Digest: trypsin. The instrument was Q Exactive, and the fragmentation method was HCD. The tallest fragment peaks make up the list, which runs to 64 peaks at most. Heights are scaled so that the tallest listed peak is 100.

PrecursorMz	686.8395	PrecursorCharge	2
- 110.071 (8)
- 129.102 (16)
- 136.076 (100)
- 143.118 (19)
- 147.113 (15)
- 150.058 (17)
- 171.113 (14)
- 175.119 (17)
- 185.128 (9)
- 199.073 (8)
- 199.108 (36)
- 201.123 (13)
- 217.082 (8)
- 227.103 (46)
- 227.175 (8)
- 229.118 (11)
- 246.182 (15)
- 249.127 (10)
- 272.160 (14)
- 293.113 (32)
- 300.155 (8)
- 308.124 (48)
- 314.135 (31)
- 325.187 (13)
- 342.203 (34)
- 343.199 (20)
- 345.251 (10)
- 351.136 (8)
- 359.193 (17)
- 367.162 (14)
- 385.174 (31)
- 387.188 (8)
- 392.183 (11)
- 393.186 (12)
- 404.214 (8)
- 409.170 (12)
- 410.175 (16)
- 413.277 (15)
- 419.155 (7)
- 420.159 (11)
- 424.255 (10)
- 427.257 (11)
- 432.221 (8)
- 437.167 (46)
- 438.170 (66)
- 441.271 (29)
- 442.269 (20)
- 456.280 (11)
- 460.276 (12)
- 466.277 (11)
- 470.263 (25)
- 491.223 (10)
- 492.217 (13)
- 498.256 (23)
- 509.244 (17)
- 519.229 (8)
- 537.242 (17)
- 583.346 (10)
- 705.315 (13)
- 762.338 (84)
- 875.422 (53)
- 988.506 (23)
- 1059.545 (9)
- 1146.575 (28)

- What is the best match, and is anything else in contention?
  PESALLGGSEAGER (99%)

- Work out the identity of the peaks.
  175.119 -> y1; 199.108 -> a2; 227.103 -> b2; 272.160 -> internal-SAL; 314.135 -> b3; 367.162 -> b4-H2O; 385.174 -> b4; 432.221 -> y4; 470.263 -> a5; 498.256 -> b5; 705.315 -> y7; 762.338 -> y8; 875.422 -> y9; 988.506 -> y10; 1059.545 -> y11; 1146.575 -> y12

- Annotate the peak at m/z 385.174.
  That's b4 at m/z 385.174, in other words the first 4 residues (PESA), charge 1+.

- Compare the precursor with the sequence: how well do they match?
  Referenced to the computed m/z of 686.8388, the error is +1.0 ppm.

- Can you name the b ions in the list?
  b2, b3, b4 and b5.